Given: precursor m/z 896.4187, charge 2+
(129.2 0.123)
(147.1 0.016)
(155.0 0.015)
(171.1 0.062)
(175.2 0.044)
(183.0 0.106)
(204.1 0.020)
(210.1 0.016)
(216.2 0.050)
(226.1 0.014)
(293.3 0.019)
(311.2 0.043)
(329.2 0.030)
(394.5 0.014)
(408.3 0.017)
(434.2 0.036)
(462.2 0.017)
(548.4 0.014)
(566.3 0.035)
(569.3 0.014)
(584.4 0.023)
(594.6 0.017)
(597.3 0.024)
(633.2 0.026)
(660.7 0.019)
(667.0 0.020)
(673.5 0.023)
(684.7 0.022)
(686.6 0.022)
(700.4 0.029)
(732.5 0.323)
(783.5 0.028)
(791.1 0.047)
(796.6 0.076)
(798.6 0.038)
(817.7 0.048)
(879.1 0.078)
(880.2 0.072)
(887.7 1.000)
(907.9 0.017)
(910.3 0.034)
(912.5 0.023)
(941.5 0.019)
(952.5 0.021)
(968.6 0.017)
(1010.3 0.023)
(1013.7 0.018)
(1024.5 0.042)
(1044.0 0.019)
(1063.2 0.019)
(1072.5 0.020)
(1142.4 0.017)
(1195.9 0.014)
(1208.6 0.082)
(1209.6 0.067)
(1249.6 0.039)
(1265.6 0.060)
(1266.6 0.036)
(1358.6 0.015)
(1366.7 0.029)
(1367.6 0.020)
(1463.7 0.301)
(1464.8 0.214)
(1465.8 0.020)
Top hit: (ac)-ASKPTGPSGSPWYGSDR
Assignment confidence: 0.80
Ions assigned:
ion	m/z
y1	175.2
b2-H2O	183.0
b3-H2O	311.2
b3	329.2
b4-H2O	408.3
y4	434.2
b6-H2O	566.3
b6	584.4
y5	597.3
y12++	633.2
y14++	732.5
y6	783.5
y15++	796.6
precursor-H2O++	887.7
b10	912.5
y9	1024.5
y11	1208.6
y11 13C	1209.6
y12	1265.6
y12 13C	1266.6
y13	1366.7
y13 13C	1367.6
y14	1463.7
y14 13C	1464.8

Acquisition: Sample origin: Arabidopsis thaliana. Conditions of this sample: material: seedlings; time: 10 days old. Protease used: trypsin. Acquired on Orbitrap Fusion. Expect fragment mass errors of up to 0.5 m/z.